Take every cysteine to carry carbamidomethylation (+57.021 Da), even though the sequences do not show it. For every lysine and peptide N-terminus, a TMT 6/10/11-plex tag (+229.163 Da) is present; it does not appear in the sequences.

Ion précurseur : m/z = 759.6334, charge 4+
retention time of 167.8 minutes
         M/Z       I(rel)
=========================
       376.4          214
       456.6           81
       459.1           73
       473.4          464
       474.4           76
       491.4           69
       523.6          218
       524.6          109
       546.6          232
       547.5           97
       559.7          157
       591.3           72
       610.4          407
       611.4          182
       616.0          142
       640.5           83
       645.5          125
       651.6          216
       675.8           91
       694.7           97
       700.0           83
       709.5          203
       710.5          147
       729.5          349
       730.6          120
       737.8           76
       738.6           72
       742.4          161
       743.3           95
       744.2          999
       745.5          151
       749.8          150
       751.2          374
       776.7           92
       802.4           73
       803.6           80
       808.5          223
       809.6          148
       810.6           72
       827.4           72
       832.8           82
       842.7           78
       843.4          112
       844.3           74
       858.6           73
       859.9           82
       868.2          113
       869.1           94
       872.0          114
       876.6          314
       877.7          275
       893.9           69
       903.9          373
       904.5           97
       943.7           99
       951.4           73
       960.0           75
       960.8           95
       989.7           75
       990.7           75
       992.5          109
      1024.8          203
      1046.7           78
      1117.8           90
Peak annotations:
m/z 376.4: y1
m/z 610.4: y3
m/z 611.4: y3 isotope
m/z 709.5: y4
m/z 729.5: b5
m/z 730.6: b5 isotope
m/z 802.4: y13 2+
m/z 808.5: y5
m/z 809.6: y5 isotope
m/z 858.6: b6-H2O
m/z 868.2: y14 2+
m/z 876.6: b6
m/z 903.9: y15 2+
m/z 960.0: y16 2+
m/z 989.7: b7
m/z 1046.7: b8
m/z 1117.8: b9
Shortlist:
#1 LISGEFIGALAMSEPNAGSDVVSM[Oxidation]K, carrying a calcium ion in place of two protons (+37.947 Da) at an undetermined site (prob. 0.90)
Taxon: Mus musculus | Observed mass: 3034.504 Da

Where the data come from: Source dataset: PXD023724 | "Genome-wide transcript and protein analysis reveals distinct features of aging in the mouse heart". Taxonomy: Mus musculus. Sample details: strain: Diversity Outbred; material: heart; mixed in run: 10 mice of ages 6, 12 and 18 months, both sexes. Enzyme: trypsin. Acquired on Orbitrap Fusion with CID. Fragment tolerance: 0.5 m/z.